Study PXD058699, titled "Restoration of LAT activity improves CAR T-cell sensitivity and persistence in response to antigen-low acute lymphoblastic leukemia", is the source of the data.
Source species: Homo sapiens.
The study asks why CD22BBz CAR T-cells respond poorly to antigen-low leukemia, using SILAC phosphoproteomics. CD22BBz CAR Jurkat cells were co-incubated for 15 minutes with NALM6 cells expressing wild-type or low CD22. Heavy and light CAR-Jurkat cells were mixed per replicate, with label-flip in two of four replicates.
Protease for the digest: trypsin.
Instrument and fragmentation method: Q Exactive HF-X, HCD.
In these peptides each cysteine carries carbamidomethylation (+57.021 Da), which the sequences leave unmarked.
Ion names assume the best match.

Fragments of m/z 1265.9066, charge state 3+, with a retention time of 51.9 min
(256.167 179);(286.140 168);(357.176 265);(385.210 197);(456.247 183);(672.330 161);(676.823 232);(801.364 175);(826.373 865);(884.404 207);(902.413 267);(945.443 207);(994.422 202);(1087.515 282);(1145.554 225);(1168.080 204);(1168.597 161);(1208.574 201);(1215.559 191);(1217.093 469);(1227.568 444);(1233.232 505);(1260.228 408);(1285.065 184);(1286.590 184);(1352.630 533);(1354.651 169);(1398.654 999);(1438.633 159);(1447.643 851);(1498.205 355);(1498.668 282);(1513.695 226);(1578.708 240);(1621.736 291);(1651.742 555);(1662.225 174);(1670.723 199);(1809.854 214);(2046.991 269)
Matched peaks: {"y9": 1087.52, "y10 +Q": 1215.56, "y11 +H": 1352.63, "y11 2+": 676.82, "y14 +PSD": 1651.74, "y14 2+": 826.37, "y26 2+": 1447.64, "y30 2+": 1670.72, "b3 +VGV": 256.17, "b4 +E": 385.21, "b5 +A": 456.25, "b7 +SE": 672.33, "b8 +E": 801.36, "b9 +T": 902.41, "b18": 1809.85, "y26-H3PO4 2+": 1398.65, "y26-H2O 2+": 1438.63, "y30-H3PO4 2+": 1621.74, "y30-NH3 2+": 1662.23, "b9-H2O": 884.40, "b19-NH3 2+": 945.44, "b21-H3PO4": 2046.99, "b30-H3PO4 2+": 1513.70, "p-H3PO4 3+": 1233.23, "p-NH3 3+": 1260.23, "int GVE": 286.14, "int GVEA": 357.18}
Suggested sequence: VGVEASEETPQTSSSSAR[Label:13C(6)]PGT[Phospho]PSDHQSQEASQFER[Label:13C(6)]
Conf.: uncertain
Lower-ranked matches: VGVEASEETPQTS[Phospho]SSSAR[Label:13C(6)]PGTPSDHQSQEASQFER[Label:13C(6)] [outside chance]; VGVEASEETPQTSS[Phospho]SSAR[Label:13C(6)]PGTPSDHQSQEASQFER[Label:13C(6)] [outside chance]; VGVEASEETPQTSSS[Phospho]SAR[Label:13C(6)]PGTPSDHQSQEASQFER[Label:13C(6)] [outside chance]
Positional isomers that this scan does not fully resolve.
Precursor neutral mass: 3794.698 Da